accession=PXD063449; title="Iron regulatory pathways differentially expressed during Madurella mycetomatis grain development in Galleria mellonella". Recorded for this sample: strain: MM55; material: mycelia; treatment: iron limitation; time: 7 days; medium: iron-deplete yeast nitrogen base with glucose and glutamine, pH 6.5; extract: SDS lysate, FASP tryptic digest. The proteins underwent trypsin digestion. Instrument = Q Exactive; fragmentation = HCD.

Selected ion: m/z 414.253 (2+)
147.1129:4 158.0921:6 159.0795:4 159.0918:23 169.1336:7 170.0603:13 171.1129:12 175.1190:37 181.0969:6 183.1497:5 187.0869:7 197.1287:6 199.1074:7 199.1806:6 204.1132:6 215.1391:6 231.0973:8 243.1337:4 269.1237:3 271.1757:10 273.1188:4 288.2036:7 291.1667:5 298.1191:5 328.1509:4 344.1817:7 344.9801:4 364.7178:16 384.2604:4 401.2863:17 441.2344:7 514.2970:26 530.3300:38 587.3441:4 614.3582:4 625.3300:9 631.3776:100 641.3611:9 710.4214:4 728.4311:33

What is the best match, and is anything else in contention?
* VPTELIR (almost certain)

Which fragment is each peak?
175.12 y1 | 288.20 y2 | 401.29 y3 | 530.33 y4 | 631.38 y5 | 728.43 y6 | 364.72 y6^2 | 197.13 b2 | 158.09 y1-NH3 | 271.18 y2-NH3 | 384.26 y3-NH3 | 710.42 y6-H2O | 169.13 a2 | 171.11 int. PT-CO | 181.10 int. PT-H2O | 199.11 int. PT | 215.14 int. EL-CO | 231.10 int. TE | 243.13 int. EL | 328.15 int. PTE | 344.18 int. TEL | 441.23 int. PTEL

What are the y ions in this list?
y1, y2, y3, y4, y5 and y6.

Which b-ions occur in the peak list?
b2.

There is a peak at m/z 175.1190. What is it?
m/z 175.1190 is due to y1, that is, the last residue (R), charge 1+.

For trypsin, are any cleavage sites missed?
None were missed.